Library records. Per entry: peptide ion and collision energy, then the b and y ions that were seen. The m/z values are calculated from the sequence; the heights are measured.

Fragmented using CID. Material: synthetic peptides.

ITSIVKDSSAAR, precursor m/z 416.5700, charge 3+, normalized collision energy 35
<pre>
m/z 175.119, y 6, id y1
m/z 215.139, y 16, id b2
m/z 246.156, y 1, id y2
m/z 303.646, y 1, id y6++
m/z 317.193, y 3, id y3
m/z 367.693, y 3, id y7++
m/z 473.769, y 7, id y9++
m/z 491.257, y 1, id y5
m/z 514.324, y 1, id b5
m/z 517.285, y 100, id y10++
m/z 537.295, y 10, id b11++
m/z 567.809, y 30, id y11++
m/z 606.284, y 3, id y6
</pre>

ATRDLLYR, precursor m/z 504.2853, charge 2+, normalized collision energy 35
<pre>
m/z 173.092, y 5, id b2
m/z 175.119, y 35, id y1
m/z 329.193, y 18, id b3
m/z 338.182, y 25, id y2
m/z 340.192, y 2, id y5++
m/z 417.229, y 2, id b7++
m/z 418.243, y 13, id y6++
m/z 444.220, y 84, id b4
m/z 451.266, y 35, id y3
m/z 468.767, y 7, id y7++
m/z 557.304, y 15, id b5
m/z 564.350, y 100, id y4
m/z 670.388, y 73, id b6
m/z 679.377, y 60, id y5
m/z 833.452, y 93, id b7
</pre>

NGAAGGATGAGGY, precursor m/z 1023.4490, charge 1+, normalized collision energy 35
<pre>
m/z 424.183, y 5, id y5
m/z 499.226, y 3, id b7
m/z 525.230, y 32, id y6
m/z 596.267, y 13, id y7
m/z 600.274, y 12, id b8
m/z 653.289, y 13, id y8
m/z 657.295, y 4, id b9
m/z 710.310, y 100, id y9
m/z 728.332, y 27, id b10
m/z 781.348, y 37, id y10
m/z 785.354, y 12, id b11
m/z 842.375, y 21, id b12
m/z 852.385, y 12, id y11
m/z 909.406, y 18, id y12
</pre>

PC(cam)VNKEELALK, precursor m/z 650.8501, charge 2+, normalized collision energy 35
<pre>
m/z 258.091, y 37, id b2
m/z 260.197, y 19, id y2
m/z 287.184, y 2, id y5++
m/z 300.152, y 3, id b5++
m/z 331.234, y 14, id y3
m/z 351.705, y 3, id y6++
m/z 357.159, y 20, id b3
m/z 364.673, y 2, id b6++
m/z 415.753, y 2, id y7++
m/z 429.195, y 3, id b7++
m/z 444.318, y 31, id y4
m/z 471.202, y 17, id b4
m/z 472.774, y 12, id y8++
m/z 485.737, y 19, id b8++
m/z 521.255, y 29, id b9++
m/z 522.308, y 10, id y9++
m/z 573.361, y 20, id y5
m/z 577.797, y 26, id b10++
m/z 599.297, y 18, id b5
m/z 602.324, y 100, id y10++
m/z 702.403, y 30, id y6
m/z 728.340, y 12, id b6
m/z 830.498, y 22, id y7
m/z 857.382, y 24, id b7
m/z 944.541, y 63, id y8
m/z 970.466, y 24, id b8
m/z 1041.503, y 46, id b9
m/z 1043.609, y 80, id y9
m/z 1154.587, y 48, id b10
m/z 1203.640, y 6, id y10
</pre>

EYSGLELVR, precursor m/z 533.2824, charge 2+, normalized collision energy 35
<pre>
m/z 175.119, y 18, id y1
m/z 258.661, y 1, id y4++
m/z 274.187, y 30, id y2
m/z 293.113, y 6, id b2
m/z 315.203, y 2, id y5++
m/z 343.713, y 3, id y6++
m/z 380.145, y 1, id b3
m/z 387.271, y 85, id y3
m/z 437.167, y 2, id b4
m/z 468.761, y 6, id y8++
m/z 516.314, y 100, id y4
m/z 550.251, y 3, id b5
m/z 629.398, y 12, id y5
m/z 679.293, y 2, id b6
m/z 686.420, y 19, id y6
m/z 773.452, y 27, id y7
m/z 792.377, y 2, id b7
m/z 891.446, y 2, id b8
</pre>

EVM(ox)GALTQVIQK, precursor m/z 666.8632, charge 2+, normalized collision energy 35
<pre>
m/z 275.171, y 18, id y2
m/z 376.154, y 7, id b3
m/z 388.255, y 35, id y3
m/z 415.261, y 43, id y7++
m/z 433.175, y 2, id b4
m/z 450.779, y 2, id y8++
m/z 479.290, y 2, id y9++
m/z 487.324, y 52, id y4
m/z 504.212, y 16, id b5
m/z 552.808, y 72, id y10++
m/z 602.342, y 12, id y11++
m/z 615.382, y 42, id y5
m/z 617.296, y 23, id b6
m/z 716.430, y 100, id y6
m/z 718.344, y 12, id b7
m/z 829.514, y 98, id y7
m/z 846.403, y 15, id b8
m/z 900.551, y 10, id y8
m/z 945.471, y 18, id b9
m/z 957.573, y 40, id y9
m/z 1058.555, y 17, id b10
m/z 1104.608, y 6, id y10
m/z 1186.614, y 22, id b11
m/z 1203.677, y 2, id y11
</pre>

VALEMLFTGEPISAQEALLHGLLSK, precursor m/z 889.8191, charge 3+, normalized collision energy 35
<pre>
m/z 413.239, y 3, id b4
m/z 540.824, y 1, id y10++
m/z 544.280, y 7, id b5
m/z 640.372, y 1, id y12++
m/z 654.393, y 3, id y6
m/z 657.364, y 11, id b6
m/z 683.888, y 5, id y13++
m/z 740.430, y 7, id y14++
m/z 788.956, y 22, id y15++
m/z 804.432, y 10, id b7
m/z 853.478, y 19, id y16++
m/z 880.561, y 4, id y8
m/z 881.989, y 44, id y17++
m/z 905.480, y 3, id b8
m/z 932.512, y 47, id y18++
m/z 962.502, y 4, id b9
m/z 1006.047, y 100, id y19++
m/z 1062.589, y 33, id y20++
m/z 1080.641, y 3, id y10
m/z 1091.544, y 5, id b10
m/z 1128.109, y 23, id y21++
m/z 1192.630, y 15, id y22++
m/z 1217.656, y 2, id b23++
m/z 1249.172, y 2, id y23++
m/z 1261.172, y 2, id b24++
m/z 1284.691, y 2, id y24++
</pre>

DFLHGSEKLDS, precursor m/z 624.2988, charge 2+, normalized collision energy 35
<pre>
m/z 221.077, y 2, id y2
m/z 263.103, y 9, id b2
m/z 334.161, y 1, id y3
m/z 376.187, y 2, id b3
m/z 393.674, y 2, id b7++
m/z 436.709, y 34, id y8++
m/z 457.722, y 6, id b8++
m/z 462.256, y 4, id y4
m/z 493.251, y 11, id y9++
m/z 513.246, y 19, id b4
m/z 514.264, y 36, id b9++
m/z 566.785, y 18, id y10++
m/z 570.267, y 7, id b5
m/z 571.777, y 100, id b10++
m/z 591.298, y 9, id y5
m/z 657.299, y 4, id b6
m/z 678.330, y 6, id y6
m/z 735.352, y 38, id y7
m/z 786.342, y 11, id b7
m/z 872.411, y 26, id y8
m/z 914.437, y 13, id b8
m/z 985.495, y 4, id y9
m/z 1027.521, y 4, id b9
</pre>

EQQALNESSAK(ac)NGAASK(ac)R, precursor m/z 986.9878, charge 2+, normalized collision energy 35
<pre>
m/z 345.224, y 12, id y2
m/z 386.167, y 6, id b3
m/z 432.257, y 68, id y3
m/z 457.204, y 3, id b4
m/z 493.773, y 4, id y9++
m/z 503.294, y 58, id y4
m/z 570.288, y 23, id b5
m/z 574.331, y 14, id y5
m/z 614.794, y 7, id b11++
m/z 631.352, y 78, id y6
m/z 671.815, y 2, id b12++
m/z 684.331, y 6, id b6
m/z 702.347, y 5, id y13++
m/z 745.395, y 100, id y7
m/z 758.889, y 5, id y14++
m/z 771.363, y 2, id b15++
m/z 794.408, y 3, id y15++
m/z 813.374, y 22, id b7
m/z 814.879, y 16, id b16++
m/z 858.437, y 32, id y16++
m/z 899.932, y 8, id b17++
m/z 900.406, y 12, id b8
m/z 915.501, y 88, id y8
m/z 922.466, y 23, id y17++
m/z 1058.475, y 13, id b10
m/z 1073.570, y 56, id y10
m/z 1160.602, y 71, id y11
m/z 1228.580, y 36, id b11
m/z 1289.644, y 50, id y12
m/z 1342.623, y 23, id b12
m/z 1399.645, y 7, id b13
m/z 1403.687, y 92, id y13
m/z 1470.682, y 21, id b14
m/z 1516.771, y 23, id y14
m/z 1541.719, y 25, id b15
m/z 1587.808, y 16, id y15
m/z 1628.751, y 5, id b16
m/z 1798.857, y 5, id b17
</pre>

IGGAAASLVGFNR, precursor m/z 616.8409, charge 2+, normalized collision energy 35
<pre>
m/z 228.134, y 3, id b3
m/z 289.162, y 9, id y2
m/z 299.171, y 5, id b4
m/z 370.208, y 9, id b5
m/z 396.722, y 10, id y7++
m/z 436.230, y 19, id y3
m/z 441.246, y 17, id b6
m/z 467.759, y 4, id y9++
m/z 493.252, y 100, id y4
m/z 503.277, y 3, id y10++
m/z 528.278, y 11, id b7
m/z 531.788, y 2, id y11++
m/z 560.299, y 6, id y12++
m/z 592.320, y 60, id y5
m/z 641.362, y 20, id b8
m/z 705.404, y 31, id y6
m/z 740.430, y 36, id b9
m/z 792.436, y 78, id y7
m/z 797.452, y 10, id b10
m/z 863.473, y 50, id y8
m/z 934.510, y 30, id y9
m/z 944.520, y 7, id b11
m/z 1005.548, y 3, id y10
m/z 1058.563, y 5, id b12
m/z 1062.569, y 3, id y11
m/z 1119.591, y 4, id y12
</pre>